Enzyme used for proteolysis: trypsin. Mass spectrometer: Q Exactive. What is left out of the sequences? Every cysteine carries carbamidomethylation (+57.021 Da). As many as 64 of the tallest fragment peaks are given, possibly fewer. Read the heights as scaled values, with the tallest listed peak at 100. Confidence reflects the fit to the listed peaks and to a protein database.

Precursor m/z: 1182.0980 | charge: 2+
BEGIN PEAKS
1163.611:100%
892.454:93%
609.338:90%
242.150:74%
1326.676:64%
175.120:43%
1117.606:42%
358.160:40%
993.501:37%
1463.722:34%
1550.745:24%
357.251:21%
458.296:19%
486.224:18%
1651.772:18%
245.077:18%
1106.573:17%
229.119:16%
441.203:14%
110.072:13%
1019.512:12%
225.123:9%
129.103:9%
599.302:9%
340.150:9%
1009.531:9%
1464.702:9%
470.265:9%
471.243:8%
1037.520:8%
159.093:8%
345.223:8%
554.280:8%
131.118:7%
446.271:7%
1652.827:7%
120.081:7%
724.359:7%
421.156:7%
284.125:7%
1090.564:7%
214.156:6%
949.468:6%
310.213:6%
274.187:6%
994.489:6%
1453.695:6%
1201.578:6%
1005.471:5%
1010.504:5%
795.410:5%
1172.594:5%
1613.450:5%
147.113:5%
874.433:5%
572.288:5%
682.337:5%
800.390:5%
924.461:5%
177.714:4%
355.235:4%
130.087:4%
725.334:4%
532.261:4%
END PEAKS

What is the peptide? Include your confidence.
IQIDELTSHYGLTPADYTAVR
Certainty: 99%

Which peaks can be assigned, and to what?
- 1163.611: y11
- 892.454: y8
- 609.338: y5
- 242.150: b2
- 1326.676: y12
- 175.120: y1
- 358.160: IDE internal
- 993.501: y9
- 1463.722: y13
- 1550.745: y14
- 245.077: DE internal
- 1106.573: y10
- 229.119: ID internal
- 110.072: imm. H
- 1019.512: b9-H2O
- 225.123: b2-NH3
- 599.302: b5
- 340.150: IDE-H2O internal
- 1009.531: a9
- 470.265: b4
- 471.243: IDEL internal
- 1037.520: b9
- 345.223: y3
- 446.271: y4
- 724.359: y6
- 284.125: PAD internal
- 214.156: a2
- 274.187: y2
- 795.410: y7
- 874.433: y8-H2O
- 355.235: b3

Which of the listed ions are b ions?
b2, b3, b4, b5 and b9.